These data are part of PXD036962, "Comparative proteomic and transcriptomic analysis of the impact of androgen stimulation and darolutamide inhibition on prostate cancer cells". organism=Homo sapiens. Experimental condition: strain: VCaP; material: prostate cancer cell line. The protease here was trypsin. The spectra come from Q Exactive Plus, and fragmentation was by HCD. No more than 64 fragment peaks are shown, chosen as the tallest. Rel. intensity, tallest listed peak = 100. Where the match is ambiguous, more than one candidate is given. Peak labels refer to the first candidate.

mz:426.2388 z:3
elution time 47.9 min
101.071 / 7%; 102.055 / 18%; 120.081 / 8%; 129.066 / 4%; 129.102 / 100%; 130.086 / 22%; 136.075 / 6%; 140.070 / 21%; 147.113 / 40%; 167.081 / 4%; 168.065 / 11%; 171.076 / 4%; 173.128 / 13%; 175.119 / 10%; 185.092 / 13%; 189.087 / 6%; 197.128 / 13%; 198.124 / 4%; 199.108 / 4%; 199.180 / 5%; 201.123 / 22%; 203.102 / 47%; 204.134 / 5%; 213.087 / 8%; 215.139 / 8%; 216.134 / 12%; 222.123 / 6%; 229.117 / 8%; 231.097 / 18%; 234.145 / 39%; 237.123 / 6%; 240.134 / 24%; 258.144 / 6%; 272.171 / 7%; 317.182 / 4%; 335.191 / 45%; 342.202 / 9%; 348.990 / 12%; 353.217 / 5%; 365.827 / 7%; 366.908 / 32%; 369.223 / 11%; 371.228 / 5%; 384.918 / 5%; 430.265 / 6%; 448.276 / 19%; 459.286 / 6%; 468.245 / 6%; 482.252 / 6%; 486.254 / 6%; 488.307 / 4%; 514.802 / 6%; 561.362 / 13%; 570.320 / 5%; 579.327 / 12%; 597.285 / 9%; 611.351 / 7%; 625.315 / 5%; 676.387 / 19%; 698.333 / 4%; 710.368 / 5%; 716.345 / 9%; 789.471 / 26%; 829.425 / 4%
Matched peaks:
- E immonium, 102.055
- y1-H2O, 129.102
- y1-NH3, 130.086
- y1, 147.113
- internal TS-H2O, 171.076
- internal TS, 189.087
- internal LT-H2O, 197.128
- internal LD-CO, 201.123
- a2, 203.102
- b2-H2O, 213.087
- internal LT, 215.139
- y2-H2O, 216.134
- internal LD, 229.117
- b2, 231.097
- y2, 234.145
- internal EK-H2O, 240.134
- internal EK, 258.144
- y3-H2O, 317.182
- y3, 335.191
- internal LDL, 342.202
- internal EKL-H2O, 353.217
- internal EKL, 371.228
- y4-H2O, 430.265
- y4, 448.276
- y8++, 459.286
- internal EKLD, 486.254
- y9-H2O++, 514.802
- y5, 561.362
- y10-H2O++, 579.327
- y6, 676.387
- b6-H2O, 698.333
- b6, 716.345
- y7, 789.471
- b7, 829.425
Shortlist:
1) TEEKLDLLTSK [0.99]
Monoisotopic mass: 1275.6922 Da
Mass error: +1.9 ppm
Explained intensity: 70%
Protein: Aftiphilin (AFTPH, Q6ULP2)
Location: 354-364
Organism: Homo sapiens
Precursor neutral mass: 1275.695 Da
Residues the ladder does not order: T1-E2